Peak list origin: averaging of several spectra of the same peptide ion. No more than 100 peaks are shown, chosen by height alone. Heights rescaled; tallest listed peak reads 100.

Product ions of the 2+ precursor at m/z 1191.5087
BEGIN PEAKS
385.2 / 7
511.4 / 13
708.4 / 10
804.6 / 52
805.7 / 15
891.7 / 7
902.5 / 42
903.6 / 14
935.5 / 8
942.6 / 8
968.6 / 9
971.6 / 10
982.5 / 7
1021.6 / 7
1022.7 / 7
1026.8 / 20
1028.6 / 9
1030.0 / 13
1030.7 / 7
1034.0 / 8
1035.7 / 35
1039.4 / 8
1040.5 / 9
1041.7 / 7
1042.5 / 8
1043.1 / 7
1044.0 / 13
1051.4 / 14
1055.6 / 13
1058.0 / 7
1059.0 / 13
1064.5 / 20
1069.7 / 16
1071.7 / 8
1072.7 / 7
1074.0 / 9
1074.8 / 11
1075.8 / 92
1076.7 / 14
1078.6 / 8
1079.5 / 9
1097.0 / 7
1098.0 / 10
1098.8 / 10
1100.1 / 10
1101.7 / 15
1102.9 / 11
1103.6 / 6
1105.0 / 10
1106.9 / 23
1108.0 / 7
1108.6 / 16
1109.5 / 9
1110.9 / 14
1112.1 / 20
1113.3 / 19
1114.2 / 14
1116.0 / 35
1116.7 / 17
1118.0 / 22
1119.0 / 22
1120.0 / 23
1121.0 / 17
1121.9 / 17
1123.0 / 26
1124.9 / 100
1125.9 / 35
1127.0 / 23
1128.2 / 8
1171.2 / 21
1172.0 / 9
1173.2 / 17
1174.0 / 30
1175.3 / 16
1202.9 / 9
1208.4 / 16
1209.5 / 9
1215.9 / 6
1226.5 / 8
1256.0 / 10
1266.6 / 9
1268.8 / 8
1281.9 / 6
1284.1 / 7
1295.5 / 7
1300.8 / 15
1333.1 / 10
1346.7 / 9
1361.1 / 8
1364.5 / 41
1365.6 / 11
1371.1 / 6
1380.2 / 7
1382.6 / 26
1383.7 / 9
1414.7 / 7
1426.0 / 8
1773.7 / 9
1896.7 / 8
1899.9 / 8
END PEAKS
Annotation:
902.5,y8
1300.8,y12
1899.9,y17
1034.0,y18++
1226.5,b11
1773.7,b16
511.4,y5-H3PO4
804.6,y8-H3PO4
971.6,y9-H3PO4
1051.4,y9-H2O
1028.6,y19-H3PO4++
1064.5,b9-H2O
1208.4,b11-H2O
1295.5,b12-H2O
1382.6,b13-H3PO4
708.4,y6 or b6
805.7,y8-H3PO4 iso1
903.6,y8 iso1
1209.5,b11-H2O iso1
1383.7,b13-H3PO4 iso1
Suggested sequence: (me2)-LSSS(ph)PQC(cam)TLSGSS(ph)PPVGS(ph)LPK(me2)
Certainty: toss-up, 50%
Not ruled out: (me2)-LSSS(ph)PQC(cam)T(ph)LSGSSPPVGS(ph)LPK(me2) (long shot, 10%); (me2)-LSSS(ph)PQC(cam)TLS(ph)GSSPPVGS(ph)LPK(me2) (long shot, 10%); (me2)-LSSS(ph)PQC(cam)TLSGS(ph)SPPVGS(ph)LPK(me2) (long shot, 5%)
The fragments leave the site open.

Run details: Sample species: Arabidopsis thaliana. These are CID spectra. Fragment masses are of low resolution, good to about 0.5 m/z.